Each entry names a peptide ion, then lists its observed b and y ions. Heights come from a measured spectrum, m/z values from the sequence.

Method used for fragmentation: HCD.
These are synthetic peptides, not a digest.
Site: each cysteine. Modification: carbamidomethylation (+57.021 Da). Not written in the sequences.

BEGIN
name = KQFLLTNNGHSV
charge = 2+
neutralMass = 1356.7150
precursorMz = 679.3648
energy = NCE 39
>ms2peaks
118.086 [33%] = y1
205.118 [33%] = y2
257.161 [50%] = b2
342.177 [100%] = y3
399.199 [42%] = y4
404.229 [50%] = b3
513.242 [25%] = y5
517.313 [33%] = b4
627.284 [33%] = y6
728.332 [50%] = y7
841.416 [50%] = y8
1101.569 [33%] = y10
END

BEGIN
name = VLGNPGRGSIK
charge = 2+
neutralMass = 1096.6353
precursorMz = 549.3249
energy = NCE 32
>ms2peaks
147.113 [17%] = y1
213.160 [39%] = b2
260.197 [3%] = y2
270.181 [11%] = b3
357.716 [13%] = y7(2+)
384.224 [8%] = b4
404.250 [3%] = y4
414.738 [9%] = y8(2+)
419.730 [1%] = b9(2+)
443.249 [28%] = y9(2+)
499.791 [52%] = y10(2+)
617.373 [5%] = y6
694.399 [1%] = b7
714.426 [65%] = y7
828.469 [9%] = y8
838.453 [7%] = b9
885.490 [100%] = y9
951.537 [13%] = b10
998.574 [11%] = y10
END

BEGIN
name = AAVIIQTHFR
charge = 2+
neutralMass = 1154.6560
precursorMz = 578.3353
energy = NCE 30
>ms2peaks
143.081 [16%] = b2
175.119 [14%] = y1
242.150 [77%] = b3
322.187 [12%] = y2
344.680 [1%] = y5(2+)
355.234 [27%] = b4
401.222 [19%] = y6(2+)
457.764 [28%] = y7(2+)
459.246 [13%] = y3
468.318 [2%] = b5
507.298 [16%] = y8(2+)
542.817 [4%] = y9(2+)
560.294 [35%] = y4
688.353 [70%] = y5
801.437 [100%] = y6
914.521 [61%] = y7
1013.589 [14%] = y8
END

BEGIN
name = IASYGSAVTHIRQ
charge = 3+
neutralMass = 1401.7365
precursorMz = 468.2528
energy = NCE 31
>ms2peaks
147.076 [3%] = y1
185.128 [63%] = b2
272.160 [15%] = b3
277.164 [9%] = y4(2+)
303.178 [29%] = y2
327.688 [13%] = y5(2+)
377.222 [16%] = y6(2+)
412.741 [12%] = y7(2+)
416.262 [27%] = y3
456.257 [19%] = y8(2+)
484.767 [64%] = y9(2+)
553.320 [42%] = y4
566.299 [34%] = y10(2+)
609.815 [47%] = y11(2+)
645.333 [29%] = y12(2+)
654.368 [100%] = y5
753.437 [51%] = y6
824.474 [36%] = y7
911.506 [27%] = y8
968.527 [78%] = y9
END